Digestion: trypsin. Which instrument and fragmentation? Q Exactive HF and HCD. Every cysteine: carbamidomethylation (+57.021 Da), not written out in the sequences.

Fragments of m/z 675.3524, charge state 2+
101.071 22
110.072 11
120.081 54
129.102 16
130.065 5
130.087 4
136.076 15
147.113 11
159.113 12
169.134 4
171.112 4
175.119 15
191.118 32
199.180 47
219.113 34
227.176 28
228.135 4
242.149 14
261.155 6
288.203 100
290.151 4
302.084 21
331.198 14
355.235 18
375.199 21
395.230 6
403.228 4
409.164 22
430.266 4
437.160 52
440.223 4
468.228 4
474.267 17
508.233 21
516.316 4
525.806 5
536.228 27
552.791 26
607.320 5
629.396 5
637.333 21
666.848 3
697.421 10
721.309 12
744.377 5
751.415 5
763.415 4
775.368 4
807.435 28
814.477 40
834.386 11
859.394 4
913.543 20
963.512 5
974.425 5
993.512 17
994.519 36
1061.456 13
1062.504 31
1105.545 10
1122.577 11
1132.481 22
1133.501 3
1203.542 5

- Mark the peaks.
  175.119: y1
288.203: y2
403.228: y3
516.316: y4
629.396: y5
814.477: y7
913.543: y8
525.806: y9^2
437.160: b4
536.228: b5
721.309: b7
834.386: b8
1062.504: b10
409.164: a4
508.233: a5
355.235: int. QII
101.071: immonium Q
110.072: immonium H

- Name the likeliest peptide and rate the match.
  (-17.03)-QGMHVGQIIDLR (prob. 0.99)
Probably mixed in: FAASDDFAMTFK (2+, m/z 675.81): y1 147.113, b2 219.113, b3 290.151, y3 395.230, y6 744.377, y8 974.425, y9 1061.456, y11 1203.542